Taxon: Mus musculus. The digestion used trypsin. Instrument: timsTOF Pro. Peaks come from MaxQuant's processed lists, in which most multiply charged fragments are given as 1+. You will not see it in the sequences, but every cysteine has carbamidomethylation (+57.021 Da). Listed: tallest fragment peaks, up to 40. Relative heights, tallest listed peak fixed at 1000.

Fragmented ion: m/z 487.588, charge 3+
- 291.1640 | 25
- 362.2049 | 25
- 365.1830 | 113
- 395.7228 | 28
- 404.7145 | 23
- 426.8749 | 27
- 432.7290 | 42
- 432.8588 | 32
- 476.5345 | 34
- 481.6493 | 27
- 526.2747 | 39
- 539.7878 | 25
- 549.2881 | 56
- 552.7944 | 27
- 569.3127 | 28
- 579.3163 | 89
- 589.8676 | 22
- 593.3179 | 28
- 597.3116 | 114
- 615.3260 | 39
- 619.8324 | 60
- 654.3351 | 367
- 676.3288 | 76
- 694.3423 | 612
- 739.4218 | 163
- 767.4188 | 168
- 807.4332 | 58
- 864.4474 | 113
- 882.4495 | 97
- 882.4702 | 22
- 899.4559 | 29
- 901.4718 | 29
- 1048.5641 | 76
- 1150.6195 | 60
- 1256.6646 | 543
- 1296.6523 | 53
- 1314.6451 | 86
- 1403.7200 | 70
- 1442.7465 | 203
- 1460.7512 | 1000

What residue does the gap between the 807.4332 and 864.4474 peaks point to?
Spacing 57.0142 -> glycine (G), residue mass 57.0215.

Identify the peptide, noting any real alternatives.
#1 GFAHLAGLDK[+86.0368]MSK (confidence 0.90)

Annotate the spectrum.
mz,ion
1460.7512,parent
694.3423,y5
1256.6646,y11
654.3351,b7
767.4188,b8
739.4218,a8
597.3116,b6
864.4474,y7
365.1830,y3
882.4495,b9
579.3163,y4
1314.6451,b12
676.3288,y5-H2O
1048.5641,y9
1403.7200,y12
619.8324,y11-H2O++
807.4332,y6
1296.6523,b12-H2O
432.7290,y7++
526.2747,b5
593.3179,y10++
539.7878,b10-H2O++

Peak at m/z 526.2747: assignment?
That's b5 at m/z 526.2747, in other words the first 5 residues (GFAHL), charge 1+.